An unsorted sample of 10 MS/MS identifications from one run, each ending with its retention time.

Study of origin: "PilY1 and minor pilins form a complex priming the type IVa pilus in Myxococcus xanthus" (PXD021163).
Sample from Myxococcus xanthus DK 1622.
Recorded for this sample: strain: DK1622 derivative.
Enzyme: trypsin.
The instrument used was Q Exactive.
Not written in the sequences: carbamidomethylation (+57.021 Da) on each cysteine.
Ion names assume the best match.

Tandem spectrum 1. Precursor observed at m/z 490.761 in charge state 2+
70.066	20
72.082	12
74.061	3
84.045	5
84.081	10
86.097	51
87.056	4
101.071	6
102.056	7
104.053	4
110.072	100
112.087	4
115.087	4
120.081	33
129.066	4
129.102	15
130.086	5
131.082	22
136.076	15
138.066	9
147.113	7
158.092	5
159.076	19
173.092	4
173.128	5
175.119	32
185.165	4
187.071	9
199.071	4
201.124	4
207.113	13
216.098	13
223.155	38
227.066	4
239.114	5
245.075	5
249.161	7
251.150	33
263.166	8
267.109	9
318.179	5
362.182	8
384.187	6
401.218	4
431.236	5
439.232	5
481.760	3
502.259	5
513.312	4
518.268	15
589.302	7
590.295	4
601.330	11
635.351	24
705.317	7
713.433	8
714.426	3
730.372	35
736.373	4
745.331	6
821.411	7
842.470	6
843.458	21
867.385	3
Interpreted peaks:
175.119	y1
401.218	y3
502.259	y4
601.330	y5
730.372	y6
843.458	y7
251.150	b2
158.092	y1-17
384.187	y3-17
362.182	b3-18
223.155	a2
481.760	parent-18^2+
173.128	int VT-28
201.124	int VT
70.066	immonium P
72.082	immonium V
74.061	immonium T
84.045	immonium E-18
86.097	immonium L/I
102.056	immonium E
110.072	immonium H
112.087	immonium R-17
Likeliest peptide: HLEVTPER, 99%
Elution time: 14.7 minutes

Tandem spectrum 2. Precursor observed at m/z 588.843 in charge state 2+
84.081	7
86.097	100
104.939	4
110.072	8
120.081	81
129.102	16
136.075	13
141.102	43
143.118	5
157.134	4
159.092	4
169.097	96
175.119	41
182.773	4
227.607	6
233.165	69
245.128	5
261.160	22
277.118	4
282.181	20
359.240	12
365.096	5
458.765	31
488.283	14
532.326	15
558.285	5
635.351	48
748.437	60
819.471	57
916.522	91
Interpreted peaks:
175.119	y1
359.240	y3
488.283	y4
635.351	y5
748.437	y6
819.471	y7
916.522	y8
458.765	y8^2+
261.160	b2
233.165	a2
141.102	int PA-28
169.097	int PA
245.128	int FP
277.118	int FE
282.181	int PAL
86.097	immonium L/I
120.081	immonium F
Likeliest peptide: LFPALFELAR, 99%
Elution time: 100.3 minutes

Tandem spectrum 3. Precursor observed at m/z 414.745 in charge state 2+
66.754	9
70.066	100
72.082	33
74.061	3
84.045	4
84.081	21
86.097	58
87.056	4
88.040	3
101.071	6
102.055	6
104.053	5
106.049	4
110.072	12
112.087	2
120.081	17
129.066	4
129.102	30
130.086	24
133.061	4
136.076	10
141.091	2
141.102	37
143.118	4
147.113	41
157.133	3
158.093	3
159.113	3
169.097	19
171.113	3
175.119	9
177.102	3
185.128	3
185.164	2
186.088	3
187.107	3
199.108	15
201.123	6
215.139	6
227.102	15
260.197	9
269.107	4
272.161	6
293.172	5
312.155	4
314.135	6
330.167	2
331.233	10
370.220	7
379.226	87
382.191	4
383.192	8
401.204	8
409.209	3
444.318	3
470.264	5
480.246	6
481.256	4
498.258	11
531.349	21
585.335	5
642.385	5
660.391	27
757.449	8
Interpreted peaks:
147.113	y1
260.197	y2
331.233	y3
444.318	y4
531.349	y5
660.391	y6
757.449	y7
379.226	y7^2+
169.097	b2
498.258	b5
129.102	y1-18
130.086	y1-17
642.385	y6-18
370.220	y7-18^2+
480.246	b5-18
141.102	a2
470.264	a5
157.133	int IA-28
185.128	int IA
199.108	int PE-28
201.123	int SI
227.102	int PE
272.161	int SIA
312.155	int ESI-18
314.135	int PES
330.167	int ESI
401.204	int ESIA
70.066	immonium P
84.045	immonium E-18
84.081	immonium K-17
86.097	immonium L/I
102.055	immonium E
Likeliest peptide: APESIAIK, 99%
Elution time: 25.7 minutes

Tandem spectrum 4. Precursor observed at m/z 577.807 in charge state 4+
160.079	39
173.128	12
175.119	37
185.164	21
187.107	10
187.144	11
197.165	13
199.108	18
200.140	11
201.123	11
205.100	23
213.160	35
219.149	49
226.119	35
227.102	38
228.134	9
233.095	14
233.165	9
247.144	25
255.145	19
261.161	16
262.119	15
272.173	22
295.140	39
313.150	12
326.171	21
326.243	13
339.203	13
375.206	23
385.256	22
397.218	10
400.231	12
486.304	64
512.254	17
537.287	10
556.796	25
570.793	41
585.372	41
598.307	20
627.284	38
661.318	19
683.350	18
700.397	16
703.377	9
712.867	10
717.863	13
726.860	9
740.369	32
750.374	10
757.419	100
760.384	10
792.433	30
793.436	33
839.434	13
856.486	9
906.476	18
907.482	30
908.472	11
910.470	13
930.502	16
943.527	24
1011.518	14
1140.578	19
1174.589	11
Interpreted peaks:
175.119	y1
272.173	y2
385.256	y3
486.304	y4
585.372	y5
700.397	y6
757.419	y7
856.486	y8
943.527	y9
598.307	b5
1140.578	b10
570.793	b10^2+
683.350	b12^2+
726.860	b13^2+
255.145	y2-17
717.863	b13-18^2+
295.140	int PQS-18
313.150	int PQS
339.203	int LPQ
Likeliest peptide: RPSAWKDDALPQSVGDVTLPR, 99%
Elution time: 60.6 minutes

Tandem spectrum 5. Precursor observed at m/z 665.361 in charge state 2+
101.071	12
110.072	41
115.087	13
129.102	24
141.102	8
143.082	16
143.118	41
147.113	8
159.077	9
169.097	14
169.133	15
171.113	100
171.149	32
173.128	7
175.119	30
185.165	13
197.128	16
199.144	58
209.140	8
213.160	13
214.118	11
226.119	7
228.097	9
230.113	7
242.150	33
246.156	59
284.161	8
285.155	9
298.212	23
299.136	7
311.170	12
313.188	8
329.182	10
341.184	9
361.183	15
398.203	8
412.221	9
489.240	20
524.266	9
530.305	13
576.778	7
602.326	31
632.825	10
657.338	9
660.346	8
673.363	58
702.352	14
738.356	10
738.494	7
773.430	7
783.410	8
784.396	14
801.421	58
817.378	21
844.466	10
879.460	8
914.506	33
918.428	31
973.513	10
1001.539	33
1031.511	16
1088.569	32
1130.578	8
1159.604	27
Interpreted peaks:
175.119	y1
246.156	y2
361.183	y3
489.240	y4
602.326	y5
673.363	y6
801.421	y7
914.506	y8
1001.539	y9
1088.569	y10
1159.604	y11
171.113	b2
242.150	b3
329.182	b4
783.410	y7-18
784.396	y7-17
311.170	b4-18
398.203	b5-18
143.118	a2
115.087	int AA-28
143.082	int AA
159.077	int AS
230.113	int AAS
313.188	int LQA
101.071	immonium Q
Likeliest peptide: VAASSLQALQDAR, 99%
Elution time: 43.4 minutes

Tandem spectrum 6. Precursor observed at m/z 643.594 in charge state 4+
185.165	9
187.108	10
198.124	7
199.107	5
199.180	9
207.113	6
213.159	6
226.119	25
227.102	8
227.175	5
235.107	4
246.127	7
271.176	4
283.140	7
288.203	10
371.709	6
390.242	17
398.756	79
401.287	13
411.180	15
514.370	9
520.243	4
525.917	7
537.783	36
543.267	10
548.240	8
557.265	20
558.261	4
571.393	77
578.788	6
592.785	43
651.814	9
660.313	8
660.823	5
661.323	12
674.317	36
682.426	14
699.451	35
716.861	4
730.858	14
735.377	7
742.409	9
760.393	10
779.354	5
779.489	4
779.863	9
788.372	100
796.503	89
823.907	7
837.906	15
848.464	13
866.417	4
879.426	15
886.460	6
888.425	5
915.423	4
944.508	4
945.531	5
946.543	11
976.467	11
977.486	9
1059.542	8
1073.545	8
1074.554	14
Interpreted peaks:
288.203	y2
401.287	y3
514.370	y4
571.393	y5
699.451	y6
796.503	y7
398.756	y7^2+
411.180	b3
548.240	b4
661.323	b5
760.393	b6
976.467	b8
557.265	b9^2+
592.785	b10^2+
674.317	b11^2+
730.858	b12^2+
788.372	b13^2+
525.917	b13^3+
837.906	b14^2+
888.425	b15^2+
271.176	y2-17
682.426	y6-17
390.242	y7-17^2+
879.426	b15-18^2+
246.127	a2
520.243	a4
185.165	int IV-28
198.124	int PQ-28
199.107	int TP
199.180	int LI-28
207.113	int AY-28
213.159	int IV
226.119	int PQ
227.175	int LI
235.107	int AY
283.140	int PQG
Likeliest peptide: CIHHIVTDHAYIDVTPQGLILR, 99%
Elution time: 67.7 minutes

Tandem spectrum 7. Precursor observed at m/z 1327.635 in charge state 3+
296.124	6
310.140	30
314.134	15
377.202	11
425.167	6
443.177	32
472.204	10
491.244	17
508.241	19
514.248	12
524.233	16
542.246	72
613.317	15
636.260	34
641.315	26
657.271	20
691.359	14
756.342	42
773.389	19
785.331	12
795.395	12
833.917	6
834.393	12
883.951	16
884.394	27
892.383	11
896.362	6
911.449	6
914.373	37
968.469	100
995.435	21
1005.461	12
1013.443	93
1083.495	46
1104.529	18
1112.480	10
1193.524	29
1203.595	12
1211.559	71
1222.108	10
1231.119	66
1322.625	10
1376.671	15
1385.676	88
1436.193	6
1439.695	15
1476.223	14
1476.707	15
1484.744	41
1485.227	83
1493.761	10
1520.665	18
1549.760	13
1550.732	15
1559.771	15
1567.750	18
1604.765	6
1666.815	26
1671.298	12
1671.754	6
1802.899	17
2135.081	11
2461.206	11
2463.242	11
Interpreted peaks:
377.202	y3
491.244	y4
691.359	y6
911.449	y8
968.469	y9
1083.495	y10
1439.695	y13
1567.750	y14
1666.815	y15
833.917	y15^2+
2135.081	y19
2461.206	y22
1231.119	y22^2+
1385.676	y25^2+
1436.193	y26^2+
1484.744	y27^2+
542.246	b5
641.315	b6
756.342	b7
884.394	b8
1013.443	b9
1211.559	b11
1520.665	b14
1549.760	y14-18
1550.732	y14-17
1222.108	y22-18^2+
1376.671	y25-18^2+
1476.223	y27-17^2+
1604.765	y29-17^2+
524.233	b5-18
995.435	b9-18
1193.524	b11-18
514.248	a5
613.317	a6
296.124	int PDT-18
310.140	int PPD
314.134	int PDT
443.177	int PDTE
472.204	int EVDQ
508.241	int PTPPD
636.260	int PPDPND
657.271	int PDTEVD
Likeliest peptide: VPDTEVDQEPTPPDPNDQQLVVQLDKDGGYSINTEK, 98%
Elution time: 68.6 minutes

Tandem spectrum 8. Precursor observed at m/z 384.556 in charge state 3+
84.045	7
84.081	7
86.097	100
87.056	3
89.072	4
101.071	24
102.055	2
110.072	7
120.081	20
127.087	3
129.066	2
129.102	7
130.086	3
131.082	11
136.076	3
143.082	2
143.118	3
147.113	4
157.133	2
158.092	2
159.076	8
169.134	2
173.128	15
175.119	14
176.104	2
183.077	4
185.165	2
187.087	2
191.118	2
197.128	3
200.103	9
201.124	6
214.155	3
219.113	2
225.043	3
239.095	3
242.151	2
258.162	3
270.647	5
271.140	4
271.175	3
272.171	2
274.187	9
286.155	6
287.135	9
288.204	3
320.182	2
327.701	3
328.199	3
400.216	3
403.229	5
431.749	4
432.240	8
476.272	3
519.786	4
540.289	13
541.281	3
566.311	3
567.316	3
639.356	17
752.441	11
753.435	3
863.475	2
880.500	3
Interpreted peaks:
175.119	y1
274.187	y2
403.229	y3
540.289	y4
270.647	y4^2+
639.356	y5
320.182	y5^2+
752.441	y6
880.500	y7
476.272	y8^2+
519.786	y9^2+
201.124	b2
400.216	b4
158.092	y1-17
863.475	y7-17
431.749	y7-18^2+
432.240	y7-17^2+
173.128	a2
131.082	int SA-28
159.076	int SA
200.103	int AQ
214.155	int QI-28
242.151	int QI
287.135	int SAQ
84.045	immonium E-18
86.097	immonium L/I
101.071	immonium Q
102.055	immonium E
110.072	immonium H
Likeliest peptide: ISAQIVHEVR, 99%
Elution time: 30.4 minutes

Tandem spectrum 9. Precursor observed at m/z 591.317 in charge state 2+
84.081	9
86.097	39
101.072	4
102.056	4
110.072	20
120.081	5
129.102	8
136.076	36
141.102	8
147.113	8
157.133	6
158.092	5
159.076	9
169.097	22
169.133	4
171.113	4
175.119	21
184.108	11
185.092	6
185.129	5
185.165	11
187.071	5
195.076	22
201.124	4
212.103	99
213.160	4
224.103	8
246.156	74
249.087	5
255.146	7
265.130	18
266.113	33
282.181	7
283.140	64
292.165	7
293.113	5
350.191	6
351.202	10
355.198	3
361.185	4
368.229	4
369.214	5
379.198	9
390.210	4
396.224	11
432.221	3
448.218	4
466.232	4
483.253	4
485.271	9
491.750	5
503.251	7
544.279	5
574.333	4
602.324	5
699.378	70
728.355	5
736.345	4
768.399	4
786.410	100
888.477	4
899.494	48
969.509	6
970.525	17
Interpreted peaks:
175.119	y1
246.156	y2
361.185	y3
432.221	y4
602.324	y6
699.378	y7
350.191	y7^2+
786.410	y8
899.494	y9
970.525	y10
212.103	b2
283.140	b3
396.224	b4
483.253	b5
158.092	y1-17
768.399	y8-18
195.076	b2-17
265.130	b3-18
266.113	b3-17
379.198	b4-17
466.232	b5-17
184.108	a2
255.146	a3
368.229	a4
141.102	int PA-28
157.133	int AI-28
159.076	int AD-28
169.097	int PA
171.113	int VA
185.092	int SP
185.129	int AI
187.071	int AD
201.124	int IS
282.181	int PAI
355.198	int SPVA
369.214	int PAIS
86.097	immonium L/I
Likeliest peptide: NPAISPVAADAR, 99%
Elution time: 29.9 minutes

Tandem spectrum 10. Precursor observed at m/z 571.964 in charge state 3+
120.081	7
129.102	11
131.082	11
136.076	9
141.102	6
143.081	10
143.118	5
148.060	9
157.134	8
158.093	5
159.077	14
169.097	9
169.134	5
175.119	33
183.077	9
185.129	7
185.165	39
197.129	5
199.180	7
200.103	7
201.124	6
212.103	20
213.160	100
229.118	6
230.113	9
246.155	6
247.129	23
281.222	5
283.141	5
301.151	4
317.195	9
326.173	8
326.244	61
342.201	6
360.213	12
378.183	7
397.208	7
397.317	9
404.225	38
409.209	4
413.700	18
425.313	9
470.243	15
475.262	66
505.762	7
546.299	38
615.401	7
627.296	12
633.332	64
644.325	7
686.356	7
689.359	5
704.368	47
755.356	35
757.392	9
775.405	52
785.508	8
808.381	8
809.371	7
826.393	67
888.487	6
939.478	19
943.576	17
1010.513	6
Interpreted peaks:
175.119	y1
246.155	y2
317.195	y3
404.225	y4
475.262	y5
546.299	y6
633.332	y7
704.368	y8
775.405	y9
888.487	y10
169.097	b2
397.208	b4
627.296	b6
755.356	b7
826.393	b8
939.478	b9
1010.513	b10
158.093	y1-17
686.356	y8-18
757.392	y9-18
808.381	b8-18
809.371	b8-17
141.102	a2
131.082	int AS-28
143.081	int AA
157.134	int AL-28
159.077	int AS
169.134	int PV-28
185.129	int AL
197.129	int PV
200.103	int QA
201.124	int VE-28
212.103	int AAS-18
229.118	int VE
230.113	int AAS
301.151	int AASA
326.173	int PVE
Likeliest peptide: APVETEQALAASAASAAR, 99%
Elution time: 49.5 minutes